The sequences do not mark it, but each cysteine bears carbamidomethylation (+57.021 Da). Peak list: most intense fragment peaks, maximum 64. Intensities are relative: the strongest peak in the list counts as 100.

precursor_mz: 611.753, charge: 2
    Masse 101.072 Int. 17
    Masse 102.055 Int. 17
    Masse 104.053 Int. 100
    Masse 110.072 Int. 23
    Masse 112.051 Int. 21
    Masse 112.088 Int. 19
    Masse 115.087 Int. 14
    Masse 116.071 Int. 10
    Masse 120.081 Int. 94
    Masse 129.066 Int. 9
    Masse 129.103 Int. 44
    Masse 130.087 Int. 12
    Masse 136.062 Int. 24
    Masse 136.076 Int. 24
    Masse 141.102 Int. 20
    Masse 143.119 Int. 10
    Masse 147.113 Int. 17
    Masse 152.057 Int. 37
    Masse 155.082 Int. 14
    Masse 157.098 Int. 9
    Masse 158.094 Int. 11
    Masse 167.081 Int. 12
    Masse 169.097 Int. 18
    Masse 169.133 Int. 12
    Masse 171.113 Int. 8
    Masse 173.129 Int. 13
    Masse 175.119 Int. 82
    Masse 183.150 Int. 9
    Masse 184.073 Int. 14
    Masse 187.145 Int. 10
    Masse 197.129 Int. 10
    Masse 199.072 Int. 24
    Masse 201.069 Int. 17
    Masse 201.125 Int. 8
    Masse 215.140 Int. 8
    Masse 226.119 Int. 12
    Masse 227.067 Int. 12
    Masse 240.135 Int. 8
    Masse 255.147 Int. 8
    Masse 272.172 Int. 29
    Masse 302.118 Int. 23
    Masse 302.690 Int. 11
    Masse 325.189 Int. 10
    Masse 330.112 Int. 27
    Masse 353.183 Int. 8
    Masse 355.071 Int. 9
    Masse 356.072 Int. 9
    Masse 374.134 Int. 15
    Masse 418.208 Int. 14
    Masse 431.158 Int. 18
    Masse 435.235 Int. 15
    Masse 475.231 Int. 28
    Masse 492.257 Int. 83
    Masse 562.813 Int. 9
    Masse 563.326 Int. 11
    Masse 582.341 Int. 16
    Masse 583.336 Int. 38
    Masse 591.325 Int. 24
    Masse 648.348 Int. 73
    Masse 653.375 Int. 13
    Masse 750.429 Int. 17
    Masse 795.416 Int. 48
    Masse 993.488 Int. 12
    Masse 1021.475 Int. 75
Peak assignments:
| m/z | ion |
|---|---|
| 102.055 | immonium E |
| 104.053 | immonium M |
| 112.088 | immonium R-NH3 |
| 120.081 | immonium F |
| 129.103 | internal GV-CO |
| 136.076 | immonium Y |
| 155.082 | internal GP |
| 157.098 | internal GV |
| 158.094 | y1-NH3+ |
| 175.119 | y1+ |
| 201.069 | b2-H3PO4+ |
| 330.112 | b3-H3PO4+ |
| 418.208 | y3-NH3+ |
| 435.235 | y3+ |
| 475.231 | y4-NH3+ |
| 492.257 | y4+ |
| 591.325 | y5+ |
| 648.348 | y6+ |
| 795.416 | y7+ |
| 993.488 | y9-H3PO4+ |
First choice: MS[+79.9663]EFGVGPYR (confidence 99%)
Mods: phosphorylation on S2; Matched intensity: 51%; Bond coverage: 6 of 9; Precursor neutral mass: 1221.491 Da; Residues the ladder does not order: M1-E3, P8-Y9

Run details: organism=Neurospora crassa. Sample conditions: strain: FGSC 2489; genotype: wild type; medium: Vogel's salts, pre-grown on 2% sucrose; treatment: D-xylose; dose: 2 mM; time: 2 minute; extract: IMAC phosphopeptide enrichment. Instrument = Q Exactive.